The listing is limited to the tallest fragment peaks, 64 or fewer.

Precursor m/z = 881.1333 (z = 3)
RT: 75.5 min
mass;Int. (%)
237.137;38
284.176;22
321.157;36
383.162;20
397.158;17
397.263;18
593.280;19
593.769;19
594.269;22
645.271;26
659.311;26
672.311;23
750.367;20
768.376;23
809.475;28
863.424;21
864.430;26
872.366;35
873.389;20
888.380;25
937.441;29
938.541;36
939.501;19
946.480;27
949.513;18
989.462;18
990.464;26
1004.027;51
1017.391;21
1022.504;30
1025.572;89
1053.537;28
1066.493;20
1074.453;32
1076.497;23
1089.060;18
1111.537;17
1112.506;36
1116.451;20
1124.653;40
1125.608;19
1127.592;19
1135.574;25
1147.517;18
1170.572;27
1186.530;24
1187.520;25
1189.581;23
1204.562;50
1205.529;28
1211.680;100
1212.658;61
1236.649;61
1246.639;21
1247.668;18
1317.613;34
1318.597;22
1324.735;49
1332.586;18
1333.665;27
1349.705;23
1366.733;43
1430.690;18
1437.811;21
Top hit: VHSYNASETSQLLSVSEGELILHK (99%)
Modified residues: none; Formula: C115H185N31O40; Precursor error: +14.6 ppm; Share of listed intensity explained: 39%; Backbone bonds with an ion: 13 of 23; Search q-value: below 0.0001
What each peak is:
b2 237.137
y2 284.176
y3 397.263
b11-H2O²⁺ 593.769
b11-H2O²⁺ 13C 594.269
b12²⁺ 659.311
b6 672.311
b14-H2O²⁺ 750.367
y7 809.475
b8 888.380
y8 938.541
y9 1025.572
b20²⁺ 1066.493
y10 1124.653
b22-H2O²⁺ 1170.572
b11-H2O 1186.530
b11-NH3 1187.520
y11 1211.680
b12 1317.613
y12 1324.735
b13 1430.690
y13 1437.811

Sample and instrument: The sample was obtained from Homo sapiens. Recorded for this sample: strain: HK-2; material: cells. Protease: trypsin. Run on Q Exactive, fragmented with HCD.